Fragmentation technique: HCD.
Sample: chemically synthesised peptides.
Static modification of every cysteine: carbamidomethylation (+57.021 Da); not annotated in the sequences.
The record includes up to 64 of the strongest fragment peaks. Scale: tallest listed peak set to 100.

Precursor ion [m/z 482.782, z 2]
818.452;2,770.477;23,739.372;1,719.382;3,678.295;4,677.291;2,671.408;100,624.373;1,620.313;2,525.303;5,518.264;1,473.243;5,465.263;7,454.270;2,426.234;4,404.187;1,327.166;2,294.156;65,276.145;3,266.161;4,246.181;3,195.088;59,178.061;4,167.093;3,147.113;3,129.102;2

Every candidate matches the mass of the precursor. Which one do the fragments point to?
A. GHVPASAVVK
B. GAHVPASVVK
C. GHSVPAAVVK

Answer: A
For the b and y ions, the match counts are 10 for A, 6 for B and 8 for C.

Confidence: firm
Interpreted peaks: 129.102 (y1-H2O), 147.113 (y1), 167.093 (a2), 195.088 (b2), 246.181 (y2), 266.161 (a3), 276.145 (b3-H2O), 294.156 (b3), 327.166 (internal PASA), 426.234 (internal PASAV), 454.270 (y9++), 525.303 (internal PASAVV), 620.313 (b7), 671.408 (y7), 719.382 (b8), 770.477 (y8), 818.452 (b9)